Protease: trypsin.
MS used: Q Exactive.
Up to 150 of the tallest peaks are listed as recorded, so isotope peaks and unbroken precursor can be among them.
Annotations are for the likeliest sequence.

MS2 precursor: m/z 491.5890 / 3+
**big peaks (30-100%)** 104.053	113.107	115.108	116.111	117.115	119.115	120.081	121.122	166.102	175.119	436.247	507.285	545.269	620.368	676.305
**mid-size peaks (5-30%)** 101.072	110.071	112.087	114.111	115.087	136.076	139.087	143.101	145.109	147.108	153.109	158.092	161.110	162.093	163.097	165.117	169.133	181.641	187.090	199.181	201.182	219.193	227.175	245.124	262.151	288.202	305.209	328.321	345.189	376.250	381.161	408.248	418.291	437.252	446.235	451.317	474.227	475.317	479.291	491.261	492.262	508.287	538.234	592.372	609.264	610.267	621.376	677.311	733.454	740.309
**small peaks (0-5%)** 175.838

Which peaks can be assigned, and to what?
175.119,y1 +R
262.151,y2 +S
538.234,y4 +EM(ox)
609.264,y5 +A
740.309,y6 +M
436.247,b1 +(itraq8)-M
507.285,b2 +A
620.368,b3 +L
733.454,b4 +L
158.092,y1-17
245.124,y2-17
345.189,y3-64
474.227,y4-64
545.269,y5-64
676.305,y6-64
479.291,a2
592.372,a3
199.181,internal-LL-28
227.175,internal-LL
104.053,imm. M
112.087,imm. R-17
113.107,tag reporter
114.111,tag reporter
115.108,tag reporter
116.111,tag reporter
117.115,tag reporter
119.115,tag reporter
121.122,tag reporter
437.252,b1 M+1
508.287,b2 M+1
610.267,y5 M+1
621.376,b3 M+1
677.311,y6-64 M+1

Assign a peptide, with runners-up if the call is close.
#1 (itraq8)-MALLMAEM(ox)SR: 0.98

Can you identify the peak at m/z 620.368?
mz=620.368; ion=b3; description=the first 3 residues (MAL), charge 1+

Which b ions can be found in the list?
b1, b2, b3 and b4.